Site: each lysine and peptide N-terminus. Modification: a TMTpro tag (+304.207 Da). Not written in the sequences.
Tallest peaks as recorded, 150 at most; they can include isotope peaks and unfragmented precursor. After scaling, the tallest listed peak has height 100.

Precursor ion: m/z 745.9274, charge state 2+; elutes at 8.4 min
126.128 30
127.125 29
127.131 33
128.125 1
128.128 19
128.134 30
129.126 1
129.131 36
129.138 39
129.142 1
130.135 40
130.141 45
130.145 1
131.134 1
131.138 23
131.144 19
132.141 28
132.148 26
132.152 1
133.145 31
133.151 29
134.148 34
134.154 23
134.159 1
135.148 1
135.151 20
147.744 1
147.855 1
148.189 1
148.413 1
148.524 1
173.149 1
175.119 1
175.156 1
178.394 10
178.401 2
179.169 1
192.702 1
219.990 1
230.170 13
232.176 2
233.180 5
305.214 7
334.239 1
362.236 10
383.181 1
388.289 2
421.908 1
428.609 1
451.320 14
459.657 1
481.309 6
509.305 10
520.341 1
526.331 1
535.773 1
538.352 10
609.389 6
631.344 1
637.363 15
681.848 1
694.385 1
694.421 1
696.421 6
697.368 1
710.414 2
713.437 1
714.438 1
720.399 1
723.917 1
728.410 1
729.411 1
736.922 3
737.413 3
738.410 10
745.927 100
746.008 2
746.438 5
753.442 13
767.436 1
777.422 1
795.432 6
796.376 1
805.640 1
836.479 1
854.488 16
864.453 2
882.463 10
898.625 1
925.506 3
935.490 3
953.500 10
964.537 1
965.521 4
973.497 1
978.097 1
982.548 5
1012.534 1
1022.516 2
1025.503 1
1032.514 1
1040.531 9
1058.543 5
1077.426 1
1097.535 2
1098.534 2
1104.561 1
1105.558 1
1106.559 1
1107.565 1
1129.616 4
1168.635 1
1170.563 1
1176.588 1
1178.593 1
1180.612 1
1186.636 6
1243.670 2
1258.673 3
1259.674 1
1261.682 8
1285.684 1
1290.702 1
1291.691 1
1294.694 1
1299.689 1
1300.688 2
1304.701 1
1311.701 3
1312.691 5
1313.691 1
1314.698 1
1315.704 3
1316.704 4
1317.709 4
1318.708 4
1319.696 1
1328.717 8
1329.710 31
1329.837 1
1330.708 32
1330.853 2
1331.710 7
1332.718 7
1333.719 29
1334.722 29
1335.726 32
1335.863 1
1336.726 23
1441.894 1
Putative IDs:
  GFQTGSASK (prob. 99%)
Modifications: only the fixed ones
Explained intensity: 71%
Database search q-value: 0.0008
Protein's organism: Saccharomyces cerevisiae
Neutral mass: 1489.840 Da
Peak identities: 126.128 reporter; 127.125 reporter; 127.131 reporter; 128.125 reporter; 128.128 reporter; 128.134 reporter; 129.126 reporter; 129.131 reporter; 129.138 reporter; 129.142 reporter; 130.135 reporter; 130.141 reporter; 130.145 reporter; 131.134 reporter; 131.138 reporter; 131.144 reporter; 132.141 reporter; 132.148 reporter; 132.152 reporter; 133.145 reporter; 133.151 reporter; 134.148 reporter; 134.154 reporter; 134.159 reporter; 135.148 reporter; 135.151 reporter; 305.214 whole tag; 334.239 a(1); 362.236 b(1); 451.320 y(1); 481.309 a(2); 509.305 b(2); 520.341 y(2)-H2O; 538.352 y(2); 609.389 y(3); 637.363 b(3); 696.421 y(4); 710.414 a(4); 720.399 b(4)-H2O; 736.922 precursor-H2O++; 737.413 precursor-NH3++; 738.410 b(4); 745.927 precursor++; 753.442 y(5); 767.436 a(5); 777.422 b(5)-H2O; 795.432 b(5); 836.479 y(6)-H2O; 854.488 y(6); 864.453 b(6)-H2O; 882.463 b(6); 925.506 a(7); 935.490 b(7)-H2O; 953.500 b(7); 964.537 y(7)-H2O; 965.521 y(7)-NH3; 982.548 y(7); 1012.534 a(8); 1022.516 b(8)-H2O; 1040.531 b(8); 1129.616 y(8)

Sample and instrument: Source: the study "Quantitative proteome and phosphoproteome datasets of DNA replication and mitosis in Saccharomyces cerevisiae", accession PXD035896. In terms of species, the sample is from Saccharomyces cerevisiae. Sample details: strain: W303; material: cells; genotype: wild type; medium: YEPD (yeast extract, peptone, glucose); method: TMT isobaric labelling. The peptides result from digestion with trypsin. The fragments were produced by HCD.